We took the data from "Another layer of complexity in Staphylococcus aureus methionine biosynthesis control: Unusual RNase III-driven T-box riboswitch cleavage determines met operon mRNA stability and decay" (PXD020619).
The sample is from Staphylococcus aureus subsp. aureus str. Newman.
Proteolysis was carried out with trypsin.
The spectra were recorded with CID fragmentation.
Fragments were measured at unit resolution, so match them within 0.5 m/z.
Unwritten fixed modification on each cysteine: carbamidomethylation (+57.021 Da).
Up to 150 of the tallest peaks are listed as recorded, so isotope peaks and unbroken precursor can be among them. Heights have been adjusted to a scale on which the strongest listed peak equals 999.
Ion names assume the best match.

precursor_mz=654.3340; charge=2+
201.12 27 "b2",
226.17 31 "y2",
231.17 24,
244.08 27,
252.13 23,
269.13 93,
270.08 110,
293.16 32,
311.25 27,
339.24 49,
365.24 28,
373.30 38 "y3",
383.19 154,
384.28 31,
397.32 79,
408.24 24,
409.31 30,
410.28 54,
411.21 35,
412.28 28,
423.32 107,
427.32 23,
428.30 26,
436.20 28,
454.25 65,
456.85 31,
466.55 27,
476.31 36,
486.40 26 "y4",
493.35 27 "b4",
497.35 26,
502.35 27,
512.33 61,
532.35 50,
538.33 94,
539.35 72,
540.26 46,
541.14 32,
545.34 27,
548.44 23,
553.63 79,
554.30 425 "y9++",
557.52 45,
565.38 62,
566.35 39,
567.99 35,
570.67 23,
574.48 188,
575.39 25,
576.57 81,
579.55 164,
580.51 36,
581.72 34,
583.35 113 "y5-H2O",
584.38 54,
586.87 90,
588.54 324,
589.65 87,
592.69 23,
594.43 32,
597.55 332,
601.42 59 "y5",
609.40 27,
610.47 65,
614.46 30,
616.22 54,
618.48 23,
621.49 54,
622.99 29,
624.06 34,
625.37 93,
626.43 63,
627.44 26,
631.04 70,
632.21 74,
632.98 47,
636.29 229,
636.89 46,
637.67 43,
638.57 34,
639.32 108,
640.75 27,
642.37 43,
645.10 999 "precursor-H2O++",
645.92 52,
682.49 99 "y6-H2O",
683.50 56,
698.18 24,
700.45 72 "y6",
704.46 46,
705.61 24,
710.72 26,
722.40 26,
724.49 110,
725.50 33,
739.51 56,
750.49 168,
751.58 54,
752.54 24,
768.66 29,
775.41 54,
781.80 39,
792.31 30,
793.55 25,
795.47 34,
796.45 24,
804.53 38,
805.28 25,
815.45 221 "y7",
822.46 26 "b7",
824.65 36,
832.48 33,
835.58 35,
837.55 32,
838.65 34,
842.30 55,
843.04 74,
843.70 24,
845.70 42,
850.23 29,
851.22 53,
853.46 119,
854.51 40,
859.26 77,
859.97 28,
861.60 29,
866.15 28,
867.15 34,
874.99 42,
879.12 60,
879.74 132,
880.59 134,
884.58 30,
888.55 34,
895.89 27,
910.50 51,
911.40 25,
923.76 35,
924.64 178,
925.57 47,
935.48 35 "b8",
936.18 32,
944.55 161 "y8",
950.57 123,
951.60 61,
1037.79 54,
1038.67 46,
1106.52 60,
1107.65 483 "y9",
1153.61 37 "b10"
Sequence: SIYEDVDIFAK[Label:13C(6)15N(2)] 99%
Modifications: a heavy SILAC label on K11 | Theoretical neutral mass: 1306.6536 Da | Share of listed intensity explained: 27% | Bonds covered: 9 of 10 | From protein: Uncharacterized protein (NWMN_0518, A0A0H3K765) | Precursor neutral mass: 1306.653 Da | Order not shown by the fragments: S1-I2